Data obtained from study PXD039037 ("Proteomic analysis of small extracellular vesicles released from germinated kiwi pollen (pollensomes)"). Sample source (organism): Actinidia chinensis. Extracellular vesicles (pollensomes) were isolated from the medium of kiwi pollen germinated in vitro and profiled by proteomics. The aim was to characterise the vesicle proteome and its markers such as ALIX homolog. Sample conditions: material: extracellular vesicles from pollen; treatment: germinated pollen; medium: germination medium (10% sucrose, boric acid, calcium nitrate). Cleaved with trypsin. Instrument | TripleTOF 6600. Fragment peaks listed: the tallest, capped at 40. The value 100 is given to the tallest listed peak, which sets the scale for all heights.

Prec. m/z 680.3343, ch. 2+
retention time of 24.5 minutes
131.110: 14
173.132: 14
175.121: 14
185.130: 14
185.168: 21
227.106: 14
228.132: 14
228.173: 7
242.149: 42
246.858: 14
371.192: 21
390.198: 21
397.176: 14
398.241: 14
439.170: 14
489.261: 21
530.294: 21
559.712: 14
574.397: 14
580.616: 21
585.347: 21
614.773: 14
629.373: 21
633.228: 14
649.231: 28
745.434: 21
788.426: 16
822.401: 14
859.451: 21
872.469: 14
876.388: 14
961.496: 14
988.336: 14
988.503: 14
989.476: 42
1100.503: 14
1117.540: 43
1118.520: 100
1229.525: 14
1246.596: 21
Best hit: IQELEEEVEGGK, 0.99
Modifications: none
Monoisotopic mass: 1358.6565 Da
Bonds covered: 5 of 11
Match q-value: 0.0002
Protein match: WEB family protein (CEY00_Acc05420, A0A2R6RJE1)
Stretches of unproven order: I1-Q2, E9-K12
Peak labels: b2 242.149, b3 371.192, y4 390.198, y5 489.261, y8 876.388, y9 989.476, y10-H2O 1100.503, y10 1118.520